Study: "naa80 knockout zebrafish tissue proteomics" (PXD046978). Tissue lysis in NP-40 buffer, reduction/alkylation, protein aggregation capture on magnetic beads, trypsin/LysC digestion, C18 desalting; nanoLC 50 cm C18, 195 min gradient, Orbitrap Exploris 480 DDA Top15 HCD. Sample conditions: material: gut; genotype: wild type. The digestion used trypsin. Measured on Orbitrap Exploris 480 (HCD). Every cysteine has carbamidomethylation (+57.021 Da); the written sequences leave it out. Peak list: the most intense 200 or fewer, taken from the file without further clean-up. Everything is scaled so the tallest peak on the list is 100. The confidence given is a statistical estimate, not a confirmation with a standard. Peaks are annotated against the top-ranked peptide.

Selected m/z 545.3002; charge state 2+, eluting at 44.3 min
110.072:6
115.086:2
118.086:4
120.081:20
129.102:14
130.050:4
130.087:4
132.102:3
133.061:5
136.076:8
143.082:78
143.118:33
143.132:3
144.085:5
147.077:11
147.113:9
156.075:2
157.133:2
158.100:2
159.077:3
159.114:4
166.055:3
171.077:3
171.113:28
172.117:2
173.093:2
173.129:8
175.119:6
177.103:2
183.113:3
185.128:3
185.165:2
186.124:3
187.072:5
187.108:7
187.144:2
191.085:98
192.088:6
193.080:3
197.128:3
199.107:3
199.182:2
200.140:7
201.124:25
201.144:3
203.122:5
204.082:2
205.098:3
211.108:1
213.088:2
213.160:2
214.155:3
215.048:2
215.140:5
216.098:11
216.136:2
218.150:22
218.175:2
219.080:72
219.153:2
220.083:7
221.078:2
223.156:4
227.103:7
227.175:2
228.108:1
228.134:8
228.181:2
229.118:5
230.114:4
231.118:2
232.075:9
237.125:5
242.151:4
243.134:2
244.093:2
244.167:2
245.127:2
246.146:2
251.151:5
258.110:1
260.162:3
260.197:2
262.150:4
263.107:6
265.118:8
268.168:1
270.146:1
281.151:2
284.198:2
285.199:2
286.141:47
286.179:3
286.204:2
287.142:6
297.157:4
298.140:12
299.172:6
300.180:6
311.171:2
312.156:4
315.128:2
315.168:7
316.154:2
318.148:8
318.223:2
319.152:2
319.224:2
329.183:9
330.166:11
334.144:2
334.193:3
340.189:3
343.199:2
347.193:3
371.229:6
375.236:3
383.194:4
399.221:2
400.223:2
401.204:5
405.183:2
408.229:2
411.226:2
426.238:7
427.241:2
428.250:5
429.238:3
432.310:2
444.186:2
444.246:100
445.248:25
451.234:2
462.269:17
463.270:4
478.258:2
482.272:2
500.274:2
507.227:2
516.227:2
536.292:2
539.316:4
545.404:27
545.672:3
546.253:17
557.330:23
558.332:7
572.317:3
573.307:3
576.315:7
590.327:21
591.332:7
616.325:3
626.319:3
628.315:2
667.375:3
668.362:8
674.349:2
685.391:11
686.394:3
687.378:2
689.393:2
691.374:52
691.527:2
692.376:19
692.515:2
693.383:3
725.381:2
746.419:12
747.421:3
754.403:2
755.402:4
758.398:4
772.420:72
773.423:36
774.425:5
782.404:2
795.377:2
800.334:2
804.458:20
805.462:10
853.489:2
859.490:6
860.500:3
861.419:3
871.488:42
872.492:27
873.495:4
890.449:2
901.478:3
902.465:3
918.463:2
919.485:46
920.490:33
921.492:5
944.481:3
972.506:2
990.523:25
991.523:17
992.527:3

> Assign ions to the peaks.
  175.119 y1 +R
  262.150 y2 +S
  375.236 y3 +I
  462.269 y4 +S
  590.327 y5 +Q
  691.374 y6 +T
  804.458 y7 +L
  919.485 y8 +D
  990.523 y9 +A
  171.113 b2 +VA
  286.141 b3 +D
  399.221 b4 +L
  500.274 b5 +T
  245.127 y2-NH3
  572.317 y5-H2O
  674.349 y6-NH3
  901.478 y8-H2O
  902.465 y8-NH3
  972.506 y9-H2O
  143.118 a2
  371.229 a4
  536.292 prec-H2O++
  311.171 QSI-H2O internal
  312.156 DLT-H2O internal
  329.183 QSI internal
  330.166 DLT internal
  343.199 LTQ internal
  401.204 ADLT internal
  172.117 b2 13C
  287.142 b3 13C
  463.270 y4 13C
  591.332 y5 13C
  692.376 y6 13C
  693.383 y6 13C2
  805.462 y7 13C
  920.490 y8 13C
  921.492 y8 13C2
  991.523 y9 13C
  992.527 y9 13C2

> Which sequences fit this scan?
VADLTQSISR [99%]

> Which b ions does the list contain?
b2, b3, b4 and b5.

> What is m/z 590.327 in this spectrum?
The ion y5 gives the peak at m/z 590.327; it corresponds to the last 5 residues (QSISR), charge 1+.

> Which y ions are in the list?
y1, y2, y3, y4, y5, y6, y7, y8 and y9.

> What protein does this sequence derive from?
Peroxiredoxin-1 (prdx2, Q6DGJ6), residues 104 to 113.